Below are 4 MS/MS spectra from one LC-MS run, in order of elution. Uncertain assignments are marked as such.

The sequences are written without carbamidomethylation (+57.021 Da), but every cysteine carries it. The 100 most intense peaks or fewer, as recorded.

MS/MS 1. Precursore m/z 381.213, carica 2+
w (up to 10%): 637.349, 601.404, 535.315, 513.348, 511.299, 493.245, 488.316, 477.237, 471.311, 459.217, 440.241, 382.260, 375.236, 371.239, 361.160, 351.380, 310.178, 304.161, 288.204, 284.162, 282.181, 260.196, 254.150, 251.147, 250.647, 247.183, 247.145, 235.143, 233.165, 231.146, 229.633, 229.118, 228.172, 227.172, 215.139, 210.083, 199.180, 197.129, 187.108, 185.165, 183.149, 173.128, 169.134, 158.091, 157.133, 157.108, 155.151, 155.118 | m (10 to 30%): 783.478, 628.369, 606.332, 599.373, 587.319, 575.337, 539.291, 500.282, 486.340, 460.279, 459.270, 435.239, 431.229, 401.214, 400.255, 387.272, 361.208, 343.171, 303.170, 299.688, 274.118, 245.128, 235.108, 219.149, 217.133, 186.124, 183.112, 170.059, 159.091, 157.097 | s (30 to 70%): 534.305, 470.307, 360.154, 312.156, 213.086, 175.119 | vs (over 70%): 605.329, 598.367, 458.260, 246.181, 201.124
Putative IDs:
1) GVFPDVK 0.75
Assignments:
157.097 b2
228.172 y2-H2O
229.633 y4²⁺
246.181 y2
247.183 y2 M+1
303.170 y5²⁺
304.161 b3
312.156 PDV internal
360.154 FPD internal
361.160 FPD internal M+1
361.208 y3
401.214 b4
458.260 y4
587.319 y5-H2O
605.329 y5
606.332 y5 M+1

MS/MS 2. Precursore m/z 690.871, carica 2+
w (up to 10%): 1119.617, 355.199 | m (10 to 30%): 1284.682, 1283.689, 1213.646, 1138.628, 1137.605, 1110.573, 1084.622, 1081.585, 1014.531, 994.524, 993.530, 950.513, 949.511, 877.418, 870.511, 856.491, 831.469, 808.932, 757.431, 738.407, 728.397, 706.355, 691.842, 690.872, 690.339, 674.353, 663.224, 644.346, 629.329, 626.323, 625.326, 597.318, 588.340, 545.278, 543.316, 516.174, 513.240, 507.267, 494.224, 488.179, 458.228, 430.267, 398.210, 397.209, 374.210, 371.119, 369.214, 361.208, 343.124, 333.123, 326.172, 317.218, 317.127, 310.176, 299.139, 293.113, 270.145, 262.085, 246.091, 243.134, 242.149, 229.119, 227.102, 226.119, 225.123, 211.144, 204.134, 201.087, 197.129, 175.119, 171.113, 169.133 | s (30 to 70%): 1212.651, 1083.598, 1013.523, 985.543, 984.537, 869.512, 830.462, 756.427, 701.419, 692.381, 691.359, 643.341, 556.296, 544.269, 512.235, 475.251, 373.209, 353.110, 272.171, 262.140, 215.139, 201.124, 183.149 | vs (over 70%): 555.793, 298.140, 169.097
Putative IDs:
1) PAEVDILVGNPEK 0.99
Protein's organism: Aquifex aeolicus
Residues the ladder does not order: G9-N10, P11-K13
Assignments:
169.097 b2
270.145 a3
298.140 b3
355.199 y3-H2O
369.214 a4
373.209 y3
374.210 y3 M+1
397.209 b4
398.210 b4 M+1
494.224 b5-H2O
512.235 b5
513.240 b5 M+1
544.269 y5
625.326 b6
643.341 y6
644.346 y6 M+1
690.872 parent²⁺
738.407 b7
756.427 y7
757.431 y7 M+1
869.512 y8
870.511 y8 M+1
984.537 y9
985.543 y9 M+1
1083.598 y10
1212.651 y11
1213.646 y11 M+1
1283.689 y12
1284.682 y12 M+1

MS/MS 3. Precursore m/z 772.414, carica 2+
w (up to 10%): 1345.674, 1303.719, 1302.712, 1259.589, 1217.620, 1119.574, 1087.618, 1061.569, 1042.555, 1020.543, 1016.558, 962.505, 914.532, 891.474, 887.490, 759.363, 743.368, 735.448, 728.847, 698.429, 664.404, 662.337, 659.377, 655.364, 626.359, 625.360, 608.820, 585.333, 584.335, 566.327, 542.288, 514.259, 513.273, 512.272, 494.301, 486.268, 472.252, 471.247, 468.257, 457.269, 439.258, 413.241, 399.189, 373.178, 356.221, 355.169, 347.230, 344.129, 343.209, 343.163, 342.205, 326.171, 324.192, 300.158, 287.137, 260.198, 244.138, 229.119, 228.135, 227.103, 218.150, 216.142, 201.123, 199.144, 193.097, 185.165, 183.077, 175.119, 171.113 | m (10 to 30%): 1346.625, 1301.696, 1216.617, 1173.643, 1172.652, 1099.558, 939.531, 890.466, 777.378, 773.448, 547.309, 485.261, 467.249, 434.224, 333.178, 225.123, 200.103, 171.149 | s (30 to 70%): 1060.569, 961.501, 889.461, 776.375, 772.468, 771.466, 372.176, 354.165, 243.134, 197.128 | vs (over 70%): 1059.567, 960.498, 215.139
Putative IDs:
1) EIEIVAINDLTDAK 0.99
Protein's organism: Aquifex aeolicus
Termini: one end was not made by the enzyme
Residues the ladder does not order: E1-I2, A13-K14
Assignments:
171.113 VA internal
201.123 y2-NH3
215.139 a2
216.142 a2 M+1
218.150 y2
225.123 b2-H2O
228.135 IN internal
229.119 DL internal
243.134 b2
244.138 b2 M+1
324.192 EIV-H2O internal
333.178 y3
342.205 EIV internal
343.163 IND internal
354.165 b3-H2O
355.169 b3-H2O M+1
372.176 b3
373.178 b3 M+1
413.241 EIVA internal
434.224 y4
457.269 a4
467.249 b4-H2O
485.261 b4
486.268 b4 M+1
547.309 y5
584.335 b5
655.364 b6
662.337 y6
776.375 y7
777.378 y7 M+1
889.461 y8
890.466 y8 M+1
891.474 y8 M+2
960.498 y9
961.501 y9 M+1
962.505 y9 M+2
1059.567 y10
1060.569 y10 M+1
1061.569 y10 M+2
1172.652 y11
1301.696 y12

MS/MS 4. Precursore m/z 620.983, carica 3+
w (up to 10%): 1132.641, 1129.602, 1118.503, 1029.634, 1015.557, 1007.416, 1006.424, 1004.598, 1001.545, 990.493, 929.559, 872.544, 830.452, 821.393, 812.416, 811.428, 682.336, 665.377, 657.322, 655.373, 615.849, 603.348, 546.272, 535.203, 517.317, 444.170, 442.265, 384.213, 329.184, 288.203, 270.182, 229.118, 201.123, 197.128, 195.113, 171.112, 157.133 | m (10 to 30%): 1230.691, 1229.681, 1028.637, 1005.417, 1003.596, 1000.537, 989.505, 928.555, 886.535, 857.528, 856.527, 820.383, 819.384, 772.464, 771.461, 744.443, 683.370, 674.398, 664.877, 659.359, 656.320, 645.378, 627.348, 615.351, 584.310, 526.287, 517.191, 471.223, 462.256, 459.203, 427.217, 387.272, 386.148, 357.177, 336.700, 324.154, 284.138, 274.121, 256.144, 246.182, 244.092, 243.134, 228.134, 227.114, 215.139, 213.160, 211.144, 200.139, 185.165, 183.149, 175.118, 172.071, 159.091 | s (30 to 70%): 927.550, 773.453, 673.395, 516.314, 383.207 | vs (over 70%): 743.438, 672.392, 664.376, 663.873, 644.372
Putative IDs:
1) GGGMTMPPEFIVQEVLR 0.99
Protein's organism: Aquifex aeolicus
Termini: one end was not made by the enzyme
Residues the ladder does not order: M4-M6
Assignments:
172.071 b3
175.118 y1
288.203 y2
324.154 PPE internal
357.177 VQE internal
386.148 b5-H2O
387.272 y3
471.223 PPEF internal
516.314 y4
517.191 b6-H2O
517.317 y4 M+1
535.203 b6
584.310 PPEFI internal
615.351 y10²⁺
615.849 y10²⁺ M+1
627.348 y5-NH3
644.372 y5
645.378 y5 M+1
663.873 y11²⁺
664.376 y11²⁺ M+1
664.877 y11²⁺ M+2
665.377 y11²⁺ M+3
743.438 y6
744.443 y6 M+1
856.527 y7
857.528 y7 M+1
1003.596 y8
1004.598 y8 M+1
1005.417 b10
1006.424 b10 M+1
1118.503 b11
1132.641 y9
1229.681 y10
1230.691 y10 M+1

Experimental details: Sample source (organism): Aquifex aeolicus. Conditions of this sample: strain: VF5; material: cells; medium: SME mineral medium with thiosulfate under H2/CO2; time: late exponential phase; extract: total protein extract (5% SDS), S-Trap digestion. The digestion used trypsin. Setup: Q Exactive, HCD.